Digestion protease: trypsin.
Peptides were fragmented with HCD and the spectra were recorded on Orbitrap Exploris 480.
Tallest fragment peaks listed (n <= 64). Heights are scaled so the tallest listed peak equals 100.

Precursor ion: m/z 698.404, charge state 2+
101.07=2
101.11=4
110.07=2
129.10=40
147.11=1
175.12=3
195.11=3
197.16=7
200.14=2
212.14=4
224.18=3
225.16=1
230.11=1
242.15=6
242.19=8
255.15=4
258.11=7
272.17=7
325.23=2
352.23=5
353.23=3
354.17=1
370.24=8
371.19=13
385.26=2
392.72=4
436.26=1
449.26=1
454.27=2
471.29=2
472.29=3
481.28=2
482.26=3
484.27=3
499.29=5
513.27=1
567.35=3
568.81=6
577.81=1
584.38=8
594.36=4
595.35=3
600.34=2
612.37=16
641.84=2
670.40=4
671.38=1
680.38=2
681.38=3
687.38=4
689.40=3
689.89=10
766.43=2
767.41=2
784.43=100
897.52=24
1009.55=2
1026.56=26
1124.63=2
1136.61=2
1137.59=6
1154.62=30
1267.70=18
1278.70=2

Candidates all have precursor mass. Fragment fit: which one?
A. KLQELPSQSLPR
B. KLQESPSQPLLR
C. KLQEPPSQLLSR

Answer: A (KLQELPSQSLPR).

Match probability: 99%
Matched peaks:
101.07,imm Q
101.11,a1
175.12,y1
224.18,b2-H2O
225.16,b2-NH3
230.11,QE-CO internal
242.15,LQ internal
242.19,b2
255.15,y2-NH3
258.11,QE internal
272.17,y2
352.23,b3-H2O
370.24,b3
371.19,LQE internal
385.26,y3
392.72,y7^2
449.26,y8^2
471.29,a4
472.29,y4
481.28,b4-H2O
482.26,b4-NH3
499.29,b4
513.27,PSQSL internal
568.81,y10-H2O^2
577.81,y10^2
584.38,a5
594.36,b5-H2O
600.34,y5
612.37,b5
687.38,y6
689.40,parent-H2O^2
689.89,parent-NH3^2
766.43,y7-H2O
784.43,y7
897.52,y8
1026.56,y9
1124.63,b10
1136.61,y10-H2O
1137.59,y10-NH3
1154.62,y10
1267.70,y11